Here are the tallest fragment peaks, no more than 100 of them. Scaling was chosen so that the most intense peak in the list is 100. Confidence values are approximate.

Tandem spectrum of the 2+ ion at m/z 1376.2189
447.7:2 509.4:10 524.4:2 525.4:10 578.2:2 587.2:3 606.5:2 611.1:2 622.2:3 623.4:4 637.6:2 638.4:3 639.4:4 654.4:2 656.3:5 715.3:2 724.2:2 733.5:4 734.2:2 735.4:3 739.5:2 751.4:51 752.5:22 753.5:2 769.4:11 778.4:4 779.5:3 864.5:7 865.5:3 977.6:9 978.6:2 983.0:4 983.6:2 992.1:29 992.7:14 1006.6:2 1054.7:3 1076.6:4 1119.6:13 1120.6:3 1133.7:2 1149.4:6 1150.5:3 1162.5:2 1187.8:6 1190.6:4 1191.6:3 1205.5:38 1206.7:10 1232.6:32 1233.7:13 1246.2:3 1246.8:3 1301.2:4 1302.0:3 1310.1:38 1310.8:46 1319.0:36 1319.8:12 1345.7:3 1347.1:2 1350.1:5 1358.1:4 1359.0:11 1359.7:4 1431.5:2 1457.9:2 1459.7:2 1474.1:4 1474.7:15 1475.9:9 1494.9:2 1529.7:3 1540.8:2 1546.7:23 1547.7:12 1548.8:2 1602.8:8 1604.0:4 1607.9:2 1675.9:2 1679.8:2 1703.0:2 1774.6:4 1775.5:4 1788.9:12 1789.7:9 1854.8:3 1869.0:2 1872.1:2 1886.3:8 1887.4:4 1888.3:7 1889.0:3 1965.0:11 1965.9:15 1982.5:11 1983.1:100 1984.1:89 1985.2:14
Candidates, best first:
1. DQQGNIIPPSVKPGDEVLLPEYGGTK (prob. 99%)
Modifications: none
Elemental formula: C122H195N31O41
Mass error: +3.8 ppm
Explained intensity: 60%
Cleavages seen: 14 of 25
Measured neutral mass: 2750.423 Da
Residues the ladder does not order: G4-I6, S10-V11, P13-D15, Y22-K26
Marked peaks:
525.4 → y5+
638.4 → b6-H2O+
654.4 → y6+
656.3 → b6+
751.4 → y7+
752.5 → y7+ M+1
769.4 → b7+
864.5 → y8+
865.5 → y8+ M+1
977.6 → y9+
978.6 → y9+ M+1
992.1 → y19++
1076.6 → y10+
1149.4 → b11+
1150.5 → b11+ M+1
1190.6 → y23++
1205.5 → y11+
1206.7 → y11+ M+1
1319.0 → y25++
1359.7 → y13-H2O+
1474.7 → y14+
1475.9 → y14+ M+1
1529.7 → b15-NH3+
1546.7 → b15+
1547.7 → b15+ M+1
1602.8 → y15+
1675.9 → b16+
1788.9 → y17+
1789.7 → y17+ M+1
1869.0 → y18-NH3+
1965.0 → y19-H2O+
1965.9 → y19-NH3+
1983.1 → y19+
1984.1 → y19+ M+1

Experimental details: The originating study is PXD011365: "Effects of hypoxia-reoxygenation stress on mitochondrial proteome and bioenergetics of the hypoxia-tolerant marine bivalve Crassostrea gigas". Organism: Magallana gigas. Experimental condition: material: gill mitochondria. The digest was prepared with trypsin. Fragmentation mode: CID. Fragment m/z values are accurate only to about 0.5.